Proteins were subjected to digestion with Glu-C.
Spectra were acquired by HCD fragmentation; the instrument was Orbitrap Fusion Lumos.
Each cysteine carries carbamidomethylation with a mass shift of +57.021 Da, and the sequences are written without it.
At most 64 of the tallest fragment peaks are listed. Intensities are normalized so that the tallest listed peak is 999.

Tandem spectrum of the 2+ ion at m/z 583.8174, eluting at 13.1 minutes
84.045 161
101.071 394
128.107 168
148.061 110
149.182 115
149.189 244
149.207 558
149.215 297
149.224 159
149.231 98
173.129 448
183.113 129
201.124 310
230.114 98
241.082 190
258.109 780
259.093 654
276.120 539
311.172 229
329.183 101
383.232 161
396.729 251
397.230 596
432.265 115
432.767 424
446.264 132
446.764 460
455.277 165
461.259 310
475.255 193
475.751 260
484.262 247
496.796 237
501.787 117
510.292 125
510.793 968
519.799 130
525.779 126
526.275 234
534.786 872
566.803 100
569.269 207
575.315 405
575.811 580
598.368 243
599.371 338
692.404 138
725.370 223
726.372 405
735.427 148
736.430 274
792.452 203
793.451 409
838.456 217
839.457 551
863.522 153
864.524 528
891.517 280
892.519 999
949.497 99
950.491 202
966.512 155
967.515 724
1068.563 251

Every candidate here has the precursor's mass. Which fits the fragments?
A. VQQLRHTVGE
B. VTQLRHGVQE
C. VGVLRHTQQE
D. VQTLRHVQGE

Option: B; peptide: VTQLRHGVQE.

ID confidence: very strong
Marked peaks: 258.109 -> y2-H2O | 259.093 -> y2-NH3 | 276.120 -> y2 | 173.129 -> a2 | 101.071 -> imm. Q | 201.124 -> b2 | 891.517 -> b8 | 396.729 -> b7^2 | 598.368 -> b5 | 311.172 -> b3-H2O | 725.370 -> y6 | 838.456 -> y7 | 569.269 -> y5 | 792.452 -> b7 | 84.045 -> imm. E-H2O | 966.512 -> y8 | 863.522 -> a8 | 735.427 -> b6 | 446.264 -> b8^2 | 183.113 -> b2-H2O | 510.292 -> b9^2 | 148.061 -> y1 | 329.183 -> b3